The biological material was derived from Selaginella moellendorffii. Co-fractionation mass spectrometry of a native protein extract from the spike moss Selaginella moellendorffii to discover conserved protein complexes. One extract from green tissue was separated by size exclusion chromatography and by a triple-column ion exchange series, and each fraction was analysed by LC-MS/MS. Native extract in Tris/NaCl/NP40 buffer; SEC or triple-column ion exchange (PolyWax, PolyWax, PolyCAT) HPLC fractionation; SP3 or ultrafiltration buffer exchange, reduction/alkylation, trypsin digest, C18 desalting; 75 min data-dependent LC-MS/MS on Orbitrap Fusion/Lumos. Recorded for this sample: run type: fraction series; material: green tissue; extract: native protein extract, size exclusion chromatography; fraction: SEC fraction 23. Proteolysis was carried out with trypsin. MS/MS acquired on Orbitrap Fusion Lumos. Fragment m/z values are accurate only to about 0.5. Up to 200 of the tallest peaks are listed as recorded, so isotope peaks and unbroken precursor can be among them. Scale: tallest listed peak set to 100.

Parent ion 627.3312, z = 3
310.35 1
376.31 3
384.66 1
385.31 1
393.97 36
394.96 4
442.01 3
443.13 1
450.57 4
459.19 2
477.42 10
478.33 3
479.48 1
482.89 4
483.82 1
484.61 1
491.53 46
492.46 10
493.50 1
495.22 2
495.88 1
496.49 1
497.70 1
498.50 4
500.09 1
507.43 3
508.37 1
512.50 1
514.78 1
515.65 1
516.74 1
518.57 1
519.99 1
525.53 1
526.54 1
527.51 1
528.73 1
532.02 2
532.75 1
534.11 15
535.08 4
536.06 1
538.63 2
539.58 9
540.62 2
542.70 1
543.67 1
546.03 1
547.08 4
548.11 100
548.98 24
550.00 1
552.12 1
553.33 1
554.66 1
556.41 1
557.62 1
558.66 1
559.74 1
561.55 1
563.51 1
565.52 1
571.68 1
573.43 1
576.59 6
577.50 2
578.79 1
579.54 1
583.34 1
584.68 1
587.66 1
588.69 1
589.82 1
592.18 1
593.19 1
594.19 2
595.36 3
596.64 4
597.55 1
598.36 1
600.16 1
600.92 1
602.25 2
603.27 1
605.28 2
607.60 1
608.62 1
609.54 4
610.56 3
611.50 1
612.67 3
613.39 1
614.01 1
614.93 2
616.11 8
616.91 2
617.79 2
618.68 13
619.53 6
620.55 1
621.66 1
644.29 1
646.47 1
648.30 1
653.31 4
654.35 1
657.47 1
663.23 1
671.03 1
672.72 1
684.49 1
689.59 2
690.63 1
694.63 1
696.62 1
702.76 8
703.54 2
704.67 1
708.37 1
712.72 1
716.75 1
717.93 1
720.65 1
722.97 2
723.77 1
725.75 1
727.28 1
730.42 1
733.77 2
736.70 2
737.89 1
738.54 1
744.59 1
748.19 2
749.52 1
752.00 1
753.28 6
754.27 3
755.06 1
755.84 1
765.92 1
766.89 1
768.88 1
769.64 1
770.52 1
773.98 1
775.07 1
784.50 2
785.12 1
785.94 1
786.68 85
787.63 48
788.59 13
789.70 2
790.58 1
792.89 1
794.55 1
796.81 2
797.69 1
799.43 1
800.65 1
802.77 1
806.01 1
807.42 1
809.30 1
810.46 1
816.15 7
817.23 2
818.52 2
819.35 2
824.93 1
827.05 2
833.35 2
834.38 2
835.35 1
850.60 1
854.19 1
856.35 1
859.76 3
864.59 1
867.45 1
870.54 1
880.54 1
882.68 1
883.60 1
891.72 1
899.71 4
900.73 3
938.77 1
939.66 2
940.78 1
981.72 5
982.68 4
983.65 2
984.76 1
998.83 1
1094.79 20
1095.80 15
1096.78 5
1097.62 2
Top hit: VM[Oxidation]QGHAGANVIPLVTSNR
Chance of being right: 99%
Modified residues: oxidation on M2; Chemical formula: C79H134N26O25S; Bonds covered: 7 of 17; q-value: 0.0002; Taxon: Selaginella moellendorffii; Neutral mass: 1878.972 Da
Fragment ions:
b11++: 548.11
y7+: 786.68
y7+ 13C: 787.63
b10++: 491.53
y7++: 393.97
b11+: 1094.79
b11+ 13C: 1095.80
y4+: 477.42
b14++: 702.76
y5+: 576.59
b15++: 753.28
b10+: 981.72
y8+: 899.71
b12++: 596.64
y3+: 376.31
y4+ 13C: 478.33
y8+ 13C: 900.73
b16++: 796.81
y5+ 13C: 577.50